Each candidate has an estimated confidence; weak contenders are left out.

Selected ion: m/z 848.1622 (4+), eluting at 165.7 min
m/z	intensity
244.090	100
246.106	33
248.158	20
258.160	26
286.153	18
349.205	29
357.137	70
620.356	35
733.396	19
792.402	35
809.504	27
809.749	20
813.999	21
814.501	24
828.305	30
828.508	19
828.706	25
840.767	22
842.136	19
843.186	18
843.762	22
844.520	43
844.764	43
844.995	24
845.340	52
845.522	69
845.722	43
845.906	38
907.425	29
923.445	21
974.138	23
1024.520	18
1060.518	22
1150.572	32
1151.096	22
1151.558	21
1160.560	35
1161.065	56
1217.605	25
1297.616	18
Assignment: (ac)-ADQLTEEQIAEFKEAFSLFDKDGDGTITTK
P(correct): 90%
Mods: acetylation on the N-terminus
Molecular formula: C149H229N35O55
Precursor error: -0.0 ppm
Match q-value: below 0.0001
Observed mass: 3388.620 Da
Labelled peaks: 248.158 (y2), 349.205 (y3), 357.137 (b3), 620.356 (y6), 792.402 (y8), 907.425 (y9), 974.138 (y26 3+), 1060.518 (y19 2+), 1151.558 (y21-H2O 2+), 1160.560 (y21 2+), 1161.065 (y21 2+ M+1), 1297.616 (y12)

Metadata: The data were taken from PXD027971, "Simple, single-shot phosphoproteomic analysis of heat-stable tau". Organisms in this study: Macaca mulatta and Rattus norvegicus. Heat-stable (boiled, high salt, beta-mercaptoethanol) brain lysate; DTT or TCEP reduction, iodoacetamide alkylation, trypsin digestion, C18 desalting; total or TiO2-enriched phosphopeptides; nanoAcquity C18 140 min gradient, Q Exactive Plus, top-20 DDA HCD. Conditions of this sample: material: dorsolateral prefrontal cortex; time: 28.6 years of age; age group: aged; extract: heat-stable fraction, total lysate (unenriched). Peptides were generated by digestion with trypsin.